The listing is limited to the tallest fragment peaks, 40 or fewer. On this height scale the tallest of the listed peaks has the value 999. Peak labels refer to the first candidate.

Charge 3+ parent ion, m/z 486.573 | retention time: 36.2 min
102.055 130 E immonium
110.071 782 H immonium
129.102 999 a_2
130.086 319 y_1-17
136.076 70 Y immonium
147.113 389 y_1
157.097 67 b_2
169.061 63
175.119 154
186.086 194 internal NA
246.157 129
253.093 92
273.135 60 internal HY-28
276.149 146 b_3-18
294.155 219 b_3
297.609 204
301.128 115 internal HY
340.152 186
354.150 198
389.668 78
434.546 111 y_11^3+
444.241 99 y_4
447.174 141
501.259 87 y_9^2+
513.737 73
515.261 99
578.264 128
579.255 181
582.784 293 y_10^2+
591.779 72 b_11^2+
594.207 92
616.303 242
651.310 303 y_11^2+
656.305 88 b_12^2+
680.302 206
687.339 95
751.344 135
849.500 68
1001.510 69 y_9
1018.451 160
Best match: GVHYNASREPAEK (0.99)
Modified residues: none | Monoisotopic mass: 1456.7059 Da | Intensity explained: 63% | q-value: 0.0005

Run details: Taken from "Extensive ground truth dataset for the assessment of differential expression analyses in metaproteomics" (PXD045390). FASP (pure cultures, matrix 1) or S-Trap (matrices 2, 3) lysis and tryptic digestion, C18 desalting; peptides mixed at defined ratios; 1 µg on 75 cm C18 nanoLC, 140 min gradient, Orbitrap Exploris 480 DDA top15. Protease: trypsin. Instrument: Orbitrap Exploris 480, HCD.